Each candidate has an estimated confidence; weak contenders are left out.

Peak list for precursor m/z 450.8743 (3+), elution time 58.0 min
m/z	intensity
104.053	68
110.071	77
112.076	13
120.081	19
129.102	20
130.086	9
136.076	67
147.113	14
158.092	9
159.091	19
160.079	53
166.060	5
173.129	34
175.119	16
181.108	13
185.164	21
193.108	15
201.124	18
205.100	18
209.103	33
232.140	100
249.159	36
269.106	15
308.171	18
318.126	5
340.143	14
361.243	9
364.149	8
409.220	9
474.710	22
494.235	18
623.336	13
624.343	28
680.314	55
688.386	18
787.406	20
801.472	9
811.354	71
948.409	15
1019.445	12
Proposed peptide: MTVAHMWFDGR (99%)
PTMs: none | Chemical formula: C60H87N17O15S2 | Monoisotopic mass: 1349.6009 Da | Intensity explained: 65% | Residues the ladder does not order: M1-V3, F8-D9
Fragment ions:
104.053	68	immonium M
110.071	77	immonium H
112.076	13	unknown
120.081	19	immonium F
129.102	20	unknown
130.086	9	unknown
136.076	67	unknown
147.113	14	unknown
158.092	9	y1-NH3
159.091	19	immonium W
160.079	53	unknown
166.060	5	unknown
173.129	34	internal-TV-CO
175.119	16	y1
181.108	13	internal-AH-CO
185.164	21	unknown
193.108	15	unknown
201.124	18	internal-TV
205.100	18	a2
209.103	33	internal-AH
232.140	100	y2
249.159	36	unknown
269.106	15	internal-HM
308.171	18	internal-VAH
318.126	5	internal-MW
340.143	14	internal-AHM
361.243	9	unknown
364.149	8	unknown
409.220	9	internal-TVAH
474.710	22	y7^2+
494.235	18	y4
623.336	13	unknown
624.343	28	unknown
680.314	55	y5
688.386	18	unknown
787.406	20	unknown
801.472	9	unknown
811.354	71	y6
948.409	15	y7
1019.445	12	y8

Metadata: Source species: Dreissena polymorpha. Digestion enzyme: trypsin. Run on Q Exactive.